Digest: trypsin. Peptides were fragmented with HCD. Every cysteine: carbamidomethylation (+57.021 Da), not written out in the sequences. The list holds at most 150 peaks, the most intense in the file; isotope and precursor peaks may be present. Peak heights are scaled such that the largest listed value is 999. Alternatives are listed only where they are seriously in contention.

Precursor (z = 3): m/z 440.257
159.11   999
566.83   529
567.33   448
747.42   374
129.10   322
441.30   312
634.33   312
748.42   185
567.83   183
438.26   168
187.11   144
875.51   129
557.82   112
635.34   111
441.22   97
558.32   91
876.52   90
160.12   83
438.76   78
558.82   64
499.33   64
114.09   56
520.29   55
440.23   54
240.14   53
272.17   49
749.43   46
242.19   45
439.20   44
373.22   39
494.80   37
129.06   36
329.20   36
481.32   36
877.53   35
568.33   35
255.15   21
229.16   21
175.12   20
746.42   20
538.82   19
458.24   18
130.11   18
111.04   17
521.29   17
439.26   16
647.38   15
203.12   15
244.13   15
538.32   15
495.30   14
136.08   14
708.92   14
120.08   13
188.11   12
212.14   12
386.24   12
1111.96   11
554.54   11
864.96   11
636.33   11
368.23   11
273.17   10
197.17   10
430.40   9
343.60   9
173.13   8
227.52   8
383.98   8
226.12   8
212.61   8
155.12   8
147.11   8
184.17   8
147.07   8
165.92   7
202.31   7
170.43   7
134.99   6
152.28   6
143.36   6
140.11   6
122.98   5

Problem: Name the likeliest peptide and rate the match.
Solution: SVGSIKINFTPR
Reliability: very high

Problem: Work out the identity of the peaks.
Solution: 175.12: y1, 272.17: y2, 373.22: y3, 520.29: y4, 634.33: y5, 747.42: y6, 875.51: y7, 438.26: y7++, 494.80: y8++, 538.32: y9++, 566.83: y10++, 187.11: b2, 244.13: b3, 255.15: y2-NH3, 557.82: y10-H2O++, 226.12: b3-H2O, 159.11: a2, 242.19: internal IK, 386.24: internal GSIK, 120.08: imm. F, 160.12: a2 isotope, 188.11: b2 isotope, 273.17: y2 isotope, 438.76: y7++ isotope, 439.26: y7++ 2nd isotope, 495.30: y8++ isotope, 521.29: y4 isotope, 538.82: y9++ isotope, 558.32: y10-H2O++ isotope, 558.82: y10-H2O++ 2nd isotope, 567.33: y10++ isotope, 567.83: y10++ 2nd isotope, 568.33: y10++ 3rd isotope, 635.34: y5 isotope, 748.42: y6 isotope, 749.43: y6 2nd isotope, 876.52: y7 isotope, 877.53: y7 2nd isotope

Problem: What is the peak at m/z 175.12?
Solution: It is y1 at m/z 175.12: the last residue (R), charge 1+.

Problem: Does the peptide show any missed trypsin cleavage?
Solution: 1, namely after K6.